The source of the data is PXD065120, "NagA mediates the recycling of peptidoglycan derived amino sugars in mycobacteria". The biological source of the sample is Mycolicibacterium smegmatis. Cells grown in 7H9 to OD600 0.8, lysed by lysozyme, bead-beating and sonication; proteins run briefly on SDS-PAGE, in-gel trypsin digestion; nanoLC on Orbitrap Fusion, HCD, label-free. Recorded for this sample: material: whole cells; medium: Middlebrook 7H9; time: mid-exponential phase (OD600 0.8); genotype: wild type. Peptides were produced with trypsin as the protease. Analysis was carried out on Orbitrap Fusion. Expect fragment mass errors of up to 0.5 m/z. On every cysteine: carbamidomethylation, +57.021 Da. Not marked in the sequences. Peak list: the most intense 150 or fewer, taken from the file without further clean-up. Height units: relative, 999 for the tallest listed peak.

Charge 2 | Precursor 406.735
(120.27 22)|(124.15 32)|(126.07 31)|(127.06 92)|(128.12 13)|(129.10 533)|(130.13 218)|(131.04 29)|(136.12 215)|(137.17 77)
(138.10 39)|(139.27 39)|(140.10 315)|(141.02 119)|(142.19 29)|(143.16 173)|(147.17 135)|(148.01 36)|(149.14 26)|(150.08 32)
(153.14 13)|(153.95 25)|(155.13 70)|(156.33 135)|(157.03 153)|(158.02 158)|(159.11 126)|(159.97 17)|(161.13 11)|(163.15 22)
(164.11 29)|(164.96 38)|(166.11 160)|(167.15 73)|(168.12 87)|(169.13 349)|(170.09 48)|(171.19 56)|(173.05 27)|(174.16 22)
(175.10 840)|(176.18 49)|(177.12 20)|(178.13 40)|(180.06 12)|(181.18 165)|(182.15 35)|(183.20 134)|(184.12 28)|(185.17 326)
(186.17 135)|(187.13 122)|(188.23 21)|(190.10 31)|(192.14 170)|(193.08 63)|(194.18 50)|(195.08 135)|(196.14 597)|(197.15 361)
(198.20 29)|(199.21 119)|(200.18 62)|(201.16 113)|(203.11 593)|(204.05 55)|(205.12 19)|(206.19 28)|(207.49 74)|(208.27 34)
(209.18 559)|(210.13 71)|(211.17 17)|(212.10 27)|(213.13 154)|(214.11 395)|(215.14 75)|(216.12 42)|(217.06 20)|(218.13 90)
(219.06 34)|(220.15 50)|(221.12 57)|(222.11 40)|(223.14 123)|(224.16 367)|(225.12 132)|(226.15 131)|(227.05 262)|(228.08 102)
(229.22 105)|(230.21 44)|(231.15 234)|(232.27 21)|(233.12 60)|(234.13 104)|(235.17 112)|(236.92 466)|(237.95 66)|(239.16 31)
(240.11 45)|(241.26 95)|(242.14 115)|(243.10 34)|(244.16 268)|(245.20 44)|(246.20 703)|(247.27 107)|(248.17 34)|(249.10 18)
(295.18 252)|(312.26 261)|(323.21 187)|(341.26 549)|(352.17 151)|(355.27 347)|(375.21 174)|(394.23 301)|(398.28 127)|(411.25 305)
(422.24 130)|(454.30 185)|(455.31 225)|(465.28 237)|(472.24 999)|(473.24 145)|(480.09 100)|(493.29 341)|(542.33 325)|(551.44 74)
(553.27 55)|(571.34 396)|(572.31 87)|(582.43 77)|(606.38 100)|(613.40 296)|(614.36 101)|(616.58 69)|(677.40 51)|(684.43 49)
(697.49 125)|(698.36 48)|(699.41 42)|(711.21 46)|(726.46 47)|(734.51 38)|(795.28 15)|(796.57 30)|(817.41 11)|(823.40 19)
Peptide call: QLVPEAR, probability 99%
Calculated monoisotopic mass: 811.4552 Da; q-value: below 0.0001; Taxon: Mycolicibacterium smegmatis; Precursor neutral mass: 811.455 Da
Identified fragments: 175.10 = y1, 214.11 = a2, 224.16 = b2-H2O, 236.92 = y4++, 242.14 = b2, 246.20 = y2, 323.21 = b3-H2O, 341.26 = b3, 375.21 = y3, 454.30 = y4-H2O, 472.24 = y4, 473.24 = y4 iso1, 571.34 = y5, 572.31 = y5 iso1, 684.43 = y6